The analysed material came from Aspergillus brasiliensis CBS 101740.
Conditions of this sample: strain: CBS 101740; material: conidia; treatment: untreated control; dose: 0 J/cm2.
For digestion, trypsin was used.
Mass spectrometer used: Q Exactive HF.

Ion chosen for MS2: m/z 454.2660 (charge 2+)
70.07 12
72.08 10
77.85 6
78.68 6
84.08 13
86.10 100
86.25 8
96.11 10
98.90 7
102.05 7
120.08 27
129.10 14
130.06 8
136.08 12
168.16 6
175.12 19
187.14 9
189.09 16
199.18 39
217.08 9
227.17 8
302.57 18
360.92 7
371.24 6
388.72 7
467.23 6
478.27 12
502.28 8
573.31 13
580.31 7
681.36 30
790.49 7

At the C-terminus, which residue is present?
The residue is arginine (R).

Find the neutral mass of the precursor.
906.517 Da, i.e. (m/z − 1.00728) × 2.

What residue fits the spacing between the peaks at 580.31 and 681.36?
Taking the difference yields 101.05, in agreement with threonine (T), residue mass 101.05.

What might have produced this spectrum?
ILTLYER 95%

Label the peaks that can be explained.
86.10 [L/I immonium] | 199.18 [a2] | 681.36 [y5] | 175.12 [y1] | 136.08 [Y immonium] | 227.17 [b2] | 102.05 [E immonium] | 388.72 [y6-18^2+] | 580.31 [y4] | 467.23 [y3]